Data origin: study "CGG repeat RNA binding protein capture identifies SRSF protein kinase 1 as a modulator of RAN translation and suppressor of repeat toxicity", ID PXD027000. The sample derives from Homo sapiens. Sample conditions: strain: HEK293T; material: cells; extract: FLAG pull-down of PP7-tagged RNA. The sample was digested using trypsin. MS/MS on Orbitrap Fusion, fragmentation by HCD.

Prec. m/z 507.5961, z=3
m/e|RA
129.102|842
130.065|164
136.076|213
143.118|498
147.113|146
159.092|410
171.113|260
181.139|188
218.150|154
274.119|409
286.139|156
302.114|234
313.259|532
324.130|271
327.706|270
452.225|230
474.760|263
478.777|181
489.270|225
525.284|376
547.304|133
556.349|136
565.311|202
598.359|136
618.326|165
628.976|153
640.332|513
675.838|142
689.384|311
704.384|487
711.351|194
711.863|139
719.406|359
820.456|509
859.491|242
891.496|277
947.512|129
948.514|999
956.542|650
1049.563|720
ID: VADWTGATYQDK[Label:2H(4)]R[Label:13C(6)] (secure)
Chemical formula: C60[13C]6H95[2H]4N19O22 | Explained intensity: 56%
Assigned peaks:
imm. Y 136.076
a2 143.118
imm. W 159.092
b2 171.113
y1 181.139
internal DW-28 274.119
b3 286.139
internal DW 302.114
y2 313.259
y8^2 474.760
y9^2 525.284
y4 556.349
y10^2 618.326
y11^2 675.838
y12^2 711.351
y5 719.406
y6 820.456
y7 891.496
y8 948.514
y9 1049.563